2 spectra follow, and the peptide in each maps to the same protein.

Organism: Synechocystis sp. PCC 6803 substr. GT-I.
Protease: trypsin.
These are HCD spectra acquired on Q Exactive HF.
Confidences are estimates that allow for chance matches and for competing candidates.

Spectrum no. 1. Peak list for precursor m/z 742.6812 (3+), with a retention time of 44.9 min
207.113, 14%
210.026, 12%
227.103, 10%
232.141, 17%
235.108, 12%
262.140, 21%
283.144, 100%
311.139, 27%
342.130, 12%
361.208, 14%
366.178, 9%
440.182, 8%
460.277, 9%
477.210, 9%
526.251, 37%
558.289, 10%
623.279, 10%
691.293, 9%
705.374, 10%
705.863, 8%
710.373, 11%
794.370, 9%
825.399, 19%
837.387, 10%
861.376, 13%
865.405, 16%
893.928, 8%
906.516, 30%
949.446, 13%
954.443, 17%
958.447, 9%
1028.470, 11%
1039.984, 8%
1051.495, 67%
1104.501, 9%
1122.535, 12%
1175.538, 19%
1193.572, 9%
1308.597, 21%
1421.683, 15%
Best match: FYEIN(+0.98)HLDAAPEDSYVVDK 95%
Fragment ions:
207.113, 14% = ?
210.026, 12% = ?
227.103, 10% = PE internal
232.141, 17% = ?
235.108, 12% = ?
262.140, 21% = y2
283.144, 100% = a2
311.139, 27% = b2
342.130, 12% = PED internal
361.208, 14% = y3
366.178, 9% = IN(+0.98)H internal
440.182, 8% = b3
460.277, 9% = y4
477.210, 9% = ?
526.251, 37% = y9(2+)
558.289, 10% = ?
623.279, 10% = ?
691.293, 9% = PEDSYV internal
705.374, 10% = ?
705.863, 8% = ?
710.373, 11% = y6
794.370, 9% = ?
825.399, 19% = y7
837.387, 10% = y15(2+)
861.376, 13% = ?
865.405, 16% = ?
893.928, 8% = y16(2+)
906.516, 30% = ?
949.446, 13% = y17-H2O(2+)
954.443, 17% = y8
958.447, 9% = y17(2+)
1028.470, 11% = ?
1039.984, 8% = y18(2+)
1051.495, 67% = y9
1104.501, 9% = b9
1122.535, 12% = y10
1175.538, 19% = b10
1193.572, 9% = y11
1308.597, 21% = y12
1421.683, 15% = y13

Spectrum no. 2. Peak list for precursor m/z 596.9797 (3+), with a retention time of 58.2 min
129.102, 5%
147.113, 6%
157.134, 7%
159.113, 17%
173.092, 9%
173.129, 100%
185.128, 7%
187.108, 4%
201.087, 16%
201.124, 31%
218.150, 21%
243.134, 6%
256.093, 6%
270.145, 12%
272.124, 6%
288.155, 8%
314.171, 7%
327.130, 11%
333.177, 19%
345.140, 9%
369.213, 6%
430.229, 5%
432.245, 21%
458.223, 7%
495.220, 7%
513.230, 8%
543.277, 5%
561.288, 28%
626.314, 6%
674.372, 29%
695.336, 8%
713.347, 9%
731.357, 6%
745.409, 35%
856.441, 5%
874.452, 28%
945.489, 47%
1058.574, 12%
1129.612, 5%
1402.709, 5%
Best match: SISVN(+0.98)GTAIAEALEVDAK 95%
Fragment ions:
129.102, 5% = y1-H2O
147.113, 6% = y1
157.134, 7% = AI-CO internal
159.113, 17% = SV-CO internal
173.092, 9% = TA internal
173.129, 100% = a2
185.128, 7% = AI internal
187.108, 4% = SV internal
201.087, 16% = AE internal
201.124, 31% = b2
218.150, 21% = y2
243.134, 6% = LE internal
256.093, 6% = ?
270.145, 12% = b3-H2O
272.124, 6% = VN(+0.98)G internal
288.155, 8% = b3
314.171, 7% = IAE internal
327.130, 11% = ?
333.177, 19% = y3
345.140, 9% = N(+0.98)GTA internal
369.213, 6% = b4-H2O
430.229, 5% = ?
432.245, 21% = y4
458.223, 7% = ?
495.220, 7% = ?
513.230, 8% = ?
543.277, 5% = y5-H2O
561.288, 28% = y5
626.314, 6% = ?
674.372, 29% = y6
695.336, 8% = ?
713.347, 9% = b8-H2O
731.357, 6% = b8
745.409, 35% = y7
856.441, 5% = y8-H2O
874.452, 28% = y8
945.489, 47% = y9
1058.574, 12% = y10
1129.612, 5% = y11
1402.709, 5% = y14

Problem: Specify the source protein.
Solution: Large ribosomal subunit protein bL21 (rplU, P74266).

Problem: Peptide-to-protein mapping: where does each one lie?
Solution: FYEINHLDAAPEDSYVVDK (20-38), SISVNGTAIAEALEVDAK (101-118).

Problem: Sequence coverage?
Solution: Coverage: 37 of 124 residues, 30%.